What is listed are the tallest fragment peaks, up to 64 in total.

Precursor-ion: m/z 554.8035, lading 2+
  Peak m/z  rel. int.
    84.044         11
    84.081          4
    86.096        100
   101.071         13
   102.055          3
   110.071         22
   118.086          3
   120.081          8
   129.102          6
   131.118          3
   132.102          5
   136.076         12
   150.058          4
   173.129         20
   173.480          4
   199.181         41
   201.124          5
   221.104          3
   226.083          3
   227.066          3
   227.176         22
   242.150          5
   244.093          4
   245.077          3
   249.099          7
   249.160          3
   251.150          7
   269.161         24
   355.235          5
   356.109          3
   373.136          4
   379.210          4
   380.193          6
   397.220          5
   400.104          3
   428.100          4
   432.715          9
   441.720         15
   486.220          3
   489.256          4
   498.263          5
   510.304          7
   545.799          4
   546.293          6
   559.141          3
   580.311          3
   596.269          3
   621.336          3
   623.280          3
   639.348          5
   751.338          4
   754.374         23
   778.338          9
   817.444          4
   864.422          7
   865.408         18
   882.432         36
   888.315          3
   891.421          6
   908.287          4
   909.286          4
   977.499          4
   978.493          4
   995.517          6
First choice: LLQDELQHL
Conf.: high
Also possible: none in contention
Formula: C49H81N13O16
Calculated mass: 1107.5924 Da
Share of listed intensity explained: 76%
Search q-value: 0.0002
Taxon: Homo sapiens
Measured neutral mass: 1107.592 Da
Matched peaks: 84.044 (E-H2O immonium) | 86.096 (L/I immonium) | 101.071 (Q immonium) | 102.055 (E immonium) | 110.071 (H immonium) | 132.102 (y1) | 199.181 (a2) | 227.066 (int DE-H2O) | 227.176 (b2) | 242.150 (int LQ) | 244.093 (int QD) | 245.077 (int DE) | 251.150 (y2-H2O) | 269.161 (y2) | 355.235 (b3) | 373.136 (int QDE) | 379.210 (y3-H2O) | 380.193 (y3-NH3) | 397.220 (y3) | 432.715 (y7-H2O++) | 441.720 (y7++) | 486.220 (int LQDE) | 489.256 (b8++) | 498.263 (y8++) | 510.304 (y4) | 545.799 (p-H2O++) | 546.293 (p-NH3++) | 621.336 (y5-H2O) | 639.348 (y5) | 754.374 (y6) | 864.422 (y7-H2O) | 865.408 (y7-NH3) | 882.432 (y7) | 977.499 (b8) | 978.493 (y8-NH3) | 995.517 (y8)

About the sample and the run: The sample originates from Homo sapiens. Conditions of this sample: run type: fraction series; strain: SK-N-MC expressing HLA-A*02:01; material: cells; health: Ewing sarcoma; treatment: interferon gamma; dose: 100 IU/mL; time: 24 h; extract: HLA class I peptides (bb7.2 immunoprecipitation); fraction: 2. Protease: none. Spectra from Orbitrap Fusion, fragmentation method HCD.